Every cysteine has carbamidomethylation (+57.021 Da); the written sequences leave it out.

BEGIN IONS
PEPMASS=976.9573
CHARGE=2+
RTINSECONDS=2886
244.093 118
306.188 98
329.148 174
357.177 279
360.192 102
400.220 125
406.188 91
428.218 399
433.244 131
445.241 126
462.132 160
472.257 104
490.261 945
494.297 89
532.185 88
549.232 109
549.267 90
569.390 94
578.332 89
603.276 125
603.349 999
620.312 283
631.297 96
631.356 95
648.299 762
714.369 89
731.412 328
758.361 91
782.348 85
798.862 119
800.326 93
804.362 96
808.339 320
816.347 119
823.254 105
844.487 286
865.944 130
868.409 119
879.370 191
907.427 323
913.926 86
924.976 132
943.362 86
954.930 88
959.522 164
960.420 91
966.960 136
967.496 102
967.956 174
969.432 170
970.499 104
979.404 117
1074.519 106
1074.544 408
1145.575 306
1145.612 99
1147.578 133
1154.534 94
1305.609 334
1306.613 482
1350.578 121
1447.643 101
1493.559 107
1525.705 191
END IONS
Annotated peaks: y4 433.244 | y5 +G 490.261 | y6 +I 603.349 | y7 +Q 731.412 | y8 +L 844.487 | y9 +D 959.522 | y10 +N(+0.98) 1074.544 | y11 +A 1145.575 | y12 +C 1305.609 | y14 +GY 1525.705 | y15++ +A 798.862 | b4 357.177 | b5 +A 428.218 | b7 +GY 648.299 | b8 +C 808.339 | b9 +A 879.370 | b13 1350.578 | y5-H2O 472.257 | y7-NH3 714.369 | a5 400.220 | p-H2O++ 967.956 | DAG internal 244.093 | CAN(+0.98)D internal 462.132 | y12 isotope 1306.613
Best hit: AAVDAGYCAN(+0.98)DLQIGQTGK
Posterior probability: 99%
Modifications: deamidation on N10
Formula: C81H129N23O31S
Calculated monoisotopic mass: 1951.8946 Da
Precursor error: +2.8 ppm
Stretches of unproven order: A1-D4, G6-Y7, Q16-K19

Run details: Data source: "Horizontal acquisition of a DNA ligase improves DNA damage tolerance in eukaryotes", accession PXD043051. Species: Adineta vaga. Conditions of this sample: material: whole animal soluble protein extract. Enzymatic digestion was performed using trypsin. Mass spectrometer: timsTOF Pro.